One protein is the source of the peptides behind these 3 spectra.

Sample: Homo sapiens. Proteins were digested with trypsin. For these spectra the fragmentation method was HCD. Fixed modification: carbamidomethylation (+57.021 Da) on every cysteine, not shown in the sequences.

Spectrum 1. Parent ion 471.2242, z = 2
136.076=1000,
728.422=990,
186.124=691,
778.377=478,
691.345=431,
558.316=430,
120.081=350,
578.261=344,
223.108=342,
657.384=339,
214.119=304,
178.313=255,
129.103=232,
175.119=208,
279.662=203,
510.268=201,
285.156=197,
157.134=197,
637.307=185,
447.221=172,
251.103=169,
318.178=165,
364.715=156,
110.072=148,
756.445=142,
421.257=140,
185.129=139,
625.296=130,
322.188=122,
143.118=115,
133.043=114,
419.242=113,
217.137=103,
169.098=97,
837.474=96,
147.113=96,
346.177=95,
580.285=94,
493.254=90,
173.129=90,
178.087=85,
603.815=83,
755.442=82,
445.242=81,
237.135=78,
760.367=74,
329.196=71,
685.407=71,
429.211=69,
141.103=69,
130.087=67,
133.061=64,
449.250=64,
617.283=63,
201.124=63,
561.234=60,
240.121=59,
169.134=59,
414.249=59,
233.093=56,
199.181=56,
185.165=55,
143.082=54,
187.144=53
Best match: YSLMENGK
How sure: high, 99%
Also possible: none in contention
Peak identities: 147.113 = y1, 318.178 = y3, 447.221 = y4, 578.261 = y5, 691.345 = y6, 346.177 = y6(2+), 778.377 = y7, 251.103 = b2, 129.103 = y1-18, 130.087 = y1-17, 186.124 = y2-18, 429.211 = y4-18, 561.234 = y5-17, 760.367 = y7-18, 233.093 = b2-18, 223.108 = a2, 136.076 = immonium Y

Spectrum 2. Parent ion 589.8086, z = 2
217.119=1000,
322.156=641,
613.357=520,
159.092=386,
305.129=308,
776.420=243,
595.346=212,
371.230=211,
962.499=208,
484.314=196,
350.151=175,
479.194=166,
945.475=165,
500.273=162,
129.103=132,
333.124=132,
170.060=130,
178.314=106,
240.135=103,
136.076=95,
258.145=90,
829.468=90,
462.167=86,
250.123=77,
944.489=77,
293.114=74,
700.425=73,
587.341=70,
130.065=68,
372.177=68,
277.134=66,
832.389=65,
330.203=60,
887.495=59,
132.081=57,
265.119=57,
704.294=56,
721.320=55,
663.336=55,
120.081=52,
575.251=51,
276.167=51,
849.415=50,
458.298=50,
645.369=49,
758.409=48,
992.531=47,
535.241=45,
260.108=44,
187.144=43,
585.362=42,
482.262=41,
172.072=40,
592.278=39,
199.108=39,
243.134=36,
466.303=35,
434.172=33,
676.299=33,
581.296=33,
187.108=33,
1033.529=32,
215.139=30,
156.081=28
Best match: WYEIEKIPT
How sure: high, 99%
Also possible: none in contention
Peak identities: 217.119 = y2, 330.203 = y3, 458.298 = y4, 587.341 = y5, 700.425 = y6, 829.468 = y7, 992.531 = y8, 350.151 = b2, 479.194 = b3, 592.278 = b4, 721.320 = b5, 849.415 = b6, 962.499 = b7, 199.108 = y2-18, 832.389 = b6-17, 944.489 = b7-18, 945.475 = b7-17, 322.156 = a2, 581.296 = precursor-17(2+), 215.139 = internal EI-28, 240.135 = internal EK-18, 243.134 = internal EI, 258.145 = internal EK, 265.119 = internal YE-28, 293.114 = internal YE, 371.230 = internal IEK, 372.177 = internal EIE, 484.314 = internal IEKI, 500.273 = internal EIEK, 535.241 = internal YEIE, 136.076 = immonium Y, 159.092 = immonium W

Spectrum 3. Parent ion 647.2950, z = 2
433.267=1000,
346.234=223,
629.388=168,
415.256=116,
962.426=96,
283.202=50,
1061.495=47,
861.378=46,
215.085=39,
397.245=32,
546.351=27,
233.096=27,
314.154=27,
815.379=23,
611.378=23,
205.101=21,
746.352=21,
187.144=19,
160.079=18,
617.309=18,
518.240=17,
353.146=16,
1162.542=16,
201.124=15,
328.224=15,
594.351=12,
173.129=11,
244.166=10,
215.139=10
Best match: MTVTDQ(+0.98)VNCPK
How sure: high, 98%
Also possible: none in contention
Peak identities: 244.166 = y2, 518.240 = y4, 617.309 = y5, 746.352 = y6, 861.378 = y7, 962.426 = y8, 1061.495 = y9, 1162.542 = y10, 233.096 = b2, 215.085 = b2-18, 314.154 = b3-18, 205.101 = a2

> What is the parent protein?
Apolipoprotein D (APOD, P05090).

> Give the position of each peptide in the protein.
WYEIEKIPT (46-54), YSLMENGK (66-73), MTVTDQVNCPK (177-187).

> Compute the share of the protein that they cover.
The protein has 189 residues and they cover 28 of them (15%).